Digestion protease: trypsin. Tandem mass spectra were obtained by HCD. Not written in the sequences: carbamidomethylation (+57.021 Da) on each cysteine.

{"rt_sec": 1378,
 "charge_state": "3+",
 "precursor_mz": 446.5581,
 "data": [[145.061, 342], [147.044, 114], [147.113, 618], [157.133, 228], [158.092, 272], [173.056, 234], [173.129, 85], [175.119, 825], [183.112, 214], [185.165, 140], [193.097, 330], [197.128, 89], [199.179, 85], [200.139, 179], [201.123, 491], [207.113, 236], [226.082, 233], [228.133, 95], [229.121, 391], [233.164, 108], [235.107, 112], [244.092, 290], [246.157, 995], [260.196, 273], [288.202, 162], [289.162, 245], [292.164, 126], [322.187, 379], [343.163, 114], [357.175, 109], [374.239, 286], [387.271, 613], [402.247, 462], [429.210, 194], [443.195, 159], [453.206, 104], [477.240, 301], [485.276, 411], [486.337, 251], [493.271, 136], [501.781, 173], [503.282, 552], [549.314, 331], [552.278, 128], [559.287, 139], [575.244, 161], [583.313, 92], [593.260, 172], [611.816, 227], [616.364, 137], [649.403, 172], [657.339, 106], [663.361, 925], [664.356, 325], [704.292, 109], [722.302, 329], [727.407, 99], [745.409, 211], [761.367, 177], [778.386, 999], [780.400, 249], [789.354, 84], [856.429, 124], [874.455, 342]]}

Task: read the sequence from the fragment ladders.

The precursor sits at m/z 446.5581 with charge 3+, so the neutral mass is 1336.652 Da.

y series, read from the C-terminus, beginning at water plus a proton (19.018):
y1 147.113: +128.095 = K
y2 260.196: +113.083 = L/I
y3 374.239: +114.043 = N
y4 503.282: +129.043 = E
y5 616.364: +113.082 = L/I
y6 745.409: +129.045 = E
y7 874.455: +129.046 = E
Intact peptide (MH+) less the final y ion: 463.20 = a gap, left open

b-ion ladder, read starting at the N-terminus, from a single proton (1.007):
b2 173.056: +172.049 = a mass that would fit D + G
b? 593.260: +420.204 = a gap, left open
b? 722.302: +129.042 = E

Joining the ladders at b 173.056 and y 874.455: 291.16 = a mass that would fit K + Y

Partial sequence: <172.049><291.16>EELENLK. Any L could be I.

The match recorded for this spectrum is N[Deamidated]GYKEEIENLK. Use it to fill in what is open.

N[Deamidated]G accounts for the 172.049 gap (calc. 172.048).
YK accounts for the 291.16 gap (calc. 291.158).
The whole peptide comes to 1336.651 Da, against 1336.652 measured.

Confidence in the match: near certain
Fragment annotation:
mz,ion
147.113,y1
260.196,y2
374.239,y3
503.282,y4
616.364,y5
745.409,y6
874.455,y7
501.781,y8^2
583.313,y9^2
611.816,y10^2
173.056,b2
593.260,b5
722.302,b6
485.276,y4-H2O
727.407,y6-H2O
856.429,y7-H2O
429.210,y7-NH3^2
493.271,y8-NH3^2
575.244,b5-H2O
704.292,b6-H2O
145.061,a2
357.175,internal IEN